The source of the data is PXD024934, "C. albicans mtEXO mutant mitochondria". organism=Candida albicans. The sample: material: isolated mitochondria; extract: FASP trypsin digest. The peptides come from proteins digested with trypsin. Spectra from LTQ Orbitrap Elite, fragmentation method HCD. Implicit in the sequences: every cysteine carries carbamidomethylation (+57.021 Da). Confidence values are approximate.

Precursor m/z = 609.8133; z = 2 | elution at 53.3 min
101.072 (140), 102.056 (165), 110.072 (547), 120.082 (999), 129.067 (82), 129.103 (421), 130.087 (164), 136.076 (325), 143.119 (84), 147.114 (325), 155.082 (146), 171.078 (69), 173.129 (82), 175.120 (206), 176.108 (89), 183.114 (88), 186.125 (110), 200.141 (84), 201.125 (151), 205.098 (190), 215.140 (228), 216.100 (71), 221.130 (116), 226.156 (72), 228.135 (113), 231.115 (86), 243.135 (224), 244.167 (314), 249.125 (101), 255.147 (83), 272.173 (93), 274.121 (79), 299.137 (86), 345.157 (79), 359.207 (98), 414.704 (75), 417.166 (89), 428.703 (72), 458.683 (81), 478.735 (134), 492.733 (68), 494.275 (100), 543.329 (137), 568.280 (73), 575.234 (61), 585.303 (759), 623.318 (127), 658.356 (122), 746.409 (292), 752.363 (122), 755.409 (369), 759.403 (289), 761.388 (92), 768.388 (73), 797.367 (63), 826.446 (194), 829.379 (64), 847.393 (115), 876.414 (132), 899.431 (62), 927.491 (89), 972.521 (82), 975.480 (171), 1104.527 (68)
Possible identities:
  FGSTAGIPESPR [0.99]
Modified residues: none
Molecular formula: C53H83N15O18
Calculated monoisotopic mass: 1217.6041 Da
Bonds covered: 8 of 11
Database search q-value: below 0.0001
Species: Candida albicans
Observed mass: 1217.612 Da
Order taken from the database: F1-G2, G6-I7, P8-E9
Assignments: 102.056 -> imm E | 120.082 -> imm F | 175.120 -> y(1) | 205.098 -> b(2) | 255.147 -> y(2)-NH3 | 272.173 -> y(2) | 274.121 -> b(3)-H2O | 359.207 -> y(3) | 568.280 -> y(5)-NH3 | 585.303 -> y(5) | 755.409 -> y(7) | 826.446 -> y(8) | 927.491 -> y(9)